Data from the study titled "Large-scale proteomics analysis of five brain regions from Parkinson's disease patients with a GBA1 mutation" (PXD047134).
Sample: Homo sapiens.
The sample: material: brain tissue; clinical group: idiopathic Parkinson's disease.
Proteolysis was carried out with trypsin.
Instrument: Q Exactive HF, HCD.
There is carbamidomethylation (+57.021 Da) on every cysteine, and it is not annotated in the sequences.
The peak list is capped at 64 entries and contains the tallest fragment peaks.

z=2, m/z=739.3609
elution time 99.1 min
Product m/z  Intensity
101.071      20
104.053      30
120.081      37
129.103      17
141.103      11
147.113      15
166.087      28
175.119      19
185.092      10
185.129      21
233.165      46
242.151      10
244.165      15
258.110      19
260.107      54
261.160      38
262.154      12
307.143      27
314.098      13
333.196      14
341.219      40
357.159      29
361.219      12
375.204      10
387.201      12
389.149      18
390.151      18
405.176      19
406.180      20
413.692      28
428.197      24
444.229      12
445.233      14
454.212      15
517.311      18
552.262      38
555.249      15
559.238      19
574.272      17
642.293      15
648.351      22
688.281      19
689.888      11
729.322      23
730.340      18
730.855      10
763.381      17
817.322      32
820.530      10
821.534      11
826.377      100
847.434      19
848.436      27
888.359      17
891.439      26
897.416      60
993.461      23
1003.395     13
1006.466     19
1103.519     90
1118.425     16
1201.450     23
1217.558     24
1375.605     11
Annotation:
ion	m/z
y1	175.119
y2	262.154
y3	361.219
y5	517.311
y6	648.351
y7	763.381
y8	891.439
y9	1006.466
y10	1103.519
y10²⁺	552.262
y11	1217.558
b2	261.160
b3	375.204
a2	233.165
prec-NH3²⁺	730.855
Q immonium	101.071
M immonium	104.053
F immonium	120.081
Top hit: IFNPDQDMGVVSR
Conf.: very strong
Chemical formula: C63H100N18O21S
Calculated mass: 1476.7031 Da
Precursor error: +2.8 ppm
From protein: Isoform S of Pituitary adenylate cyclase-activating polypeptide type I receptor (ADCYAP1R1, P41586-3)
Taxon: Homo sapiens
Stretches of unproven order: I1-F2, G9-V10
Probable second peptide in the scan: CPVAMEEADDTVAPSSTFCK/3 at m/z 738.99, with y1 147.113, y2 307.143, b3 357.159, b4 428.197, y3 454.212, b5 559.238, y5 642.293, b6 688.281, y6 729.322, b7 817.322, y7 826.377, b8 888.359, y8 897.416, b9 1003.395